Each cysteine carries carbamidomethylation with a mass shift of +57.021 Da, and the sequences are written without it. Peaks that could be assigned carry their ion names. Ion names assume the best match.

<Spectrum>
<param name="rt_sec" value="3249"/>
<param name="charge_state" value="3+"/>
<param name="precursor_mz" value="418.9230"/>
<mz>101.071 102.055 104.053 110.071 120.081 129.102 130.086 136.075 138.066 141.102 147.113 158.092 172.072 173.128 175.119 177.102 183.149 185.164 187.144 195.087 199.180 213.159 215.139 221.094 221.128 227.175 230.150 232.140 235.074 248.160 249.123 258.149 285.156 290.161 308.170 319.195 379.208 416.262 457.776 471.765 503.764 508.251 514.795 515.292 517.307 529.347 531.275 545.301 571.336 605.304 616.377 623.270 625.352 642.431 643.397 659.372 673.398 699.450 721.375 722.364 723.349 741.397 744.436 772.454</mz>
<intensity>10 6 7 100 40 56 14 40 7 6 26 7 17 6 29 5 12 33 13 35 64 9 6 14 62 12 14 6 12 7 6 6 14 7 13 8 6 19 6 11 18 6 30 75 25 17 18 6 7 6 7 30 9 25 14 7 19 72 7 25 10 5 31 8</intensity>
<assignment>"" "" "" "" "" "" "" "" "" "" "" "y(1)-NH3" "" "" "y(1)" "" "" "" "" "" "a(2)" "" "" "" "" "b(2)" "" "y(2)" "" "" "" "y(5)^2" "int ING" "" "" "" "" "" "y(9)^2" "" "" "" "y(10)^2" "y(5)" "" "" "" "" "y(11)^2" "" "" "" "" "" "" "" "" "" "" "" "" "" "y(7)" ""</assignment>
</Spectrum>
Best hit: LINGLTKPSVGR - 0.99
Modified residues: none | Formula: C55H99N17O16 | Precursor mass error: +1.3 ppm | Bonds covered: 7 of 11 | Precursor neutral mass: 1253.747 Da | Order not shown by the fragments: G4-L5, T6-K7, P8-V10
Probably co-isolated: TFSM(+15.99)IKPDATK, charge 3, m/z 418.88; its peaks: y(1) 147.11, y(2) 248.16, b(2) 249.12, y(3) 319.20, y(5) 531.28, y(6) 659.37, y(7) 772.45

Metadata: Proteins were subjected to digestion with trypsin. The measurements used Orbitrap Exploris 480 as the mass spectrometer and HCD for fragmentation.